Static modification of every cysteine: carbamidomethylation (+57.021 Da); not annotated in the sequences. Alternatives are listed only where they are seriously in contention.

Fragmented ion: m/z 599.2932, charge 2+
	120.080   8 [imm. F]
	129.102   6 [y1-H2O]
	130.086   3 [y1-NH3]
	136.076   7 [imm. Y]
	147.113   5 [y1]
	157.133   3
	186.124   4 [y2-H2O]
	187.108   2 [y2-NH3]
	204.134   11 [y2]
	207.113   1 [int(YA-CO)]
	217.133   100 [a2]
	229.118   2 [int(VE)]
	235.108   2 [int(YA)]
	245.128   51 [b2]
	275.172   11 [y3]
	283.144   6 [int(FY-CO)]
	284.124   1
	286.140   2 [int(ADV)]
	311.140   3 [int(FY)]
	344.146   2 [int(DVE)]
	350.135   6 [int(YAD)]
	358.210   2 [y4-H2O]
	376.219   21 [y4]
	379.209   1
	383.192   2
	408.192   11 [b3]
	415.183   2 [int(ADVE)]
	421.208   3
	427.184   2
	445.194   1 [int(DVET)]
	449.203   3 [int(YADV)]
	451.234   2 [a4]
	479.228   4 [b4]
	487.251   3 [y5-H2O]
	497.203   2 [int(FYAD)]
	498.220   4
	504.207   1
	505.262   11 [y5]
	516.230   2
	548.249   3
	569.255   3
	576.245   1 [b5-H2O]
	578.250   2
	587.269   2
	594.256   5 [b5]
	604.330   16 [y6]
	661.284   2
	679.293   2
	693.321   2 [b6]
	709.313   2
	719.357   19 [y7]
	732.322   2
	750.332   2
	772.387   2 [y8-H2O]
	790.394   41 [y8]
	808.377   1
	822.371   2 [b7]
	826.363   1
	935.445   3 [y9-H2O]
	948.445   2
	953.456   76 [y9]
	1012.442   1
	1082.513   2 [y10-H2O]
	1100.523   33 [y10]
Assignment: PFYADVETAGK 99%
Theoretical neutral mass: 1196.5714 Da
Error: +0.4 ppm
Cleavages seen: 10 of 10
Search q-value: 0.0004
Neutral mass: 1196.572 Da
Stretches of unproven order: none

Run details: The sample derives from Flavobacterium johnsoniae UW101. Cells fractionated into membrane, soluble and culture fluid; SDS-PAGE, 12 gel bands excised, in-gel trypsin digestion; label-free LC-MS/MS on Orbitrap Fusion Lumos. Sample conditions: strain: UW101; extract: SDS-PAGE gel bands, trypsin digest. The sample was digested using trypsin. Acquisition instrument: Orbitrap Fusion Lumos.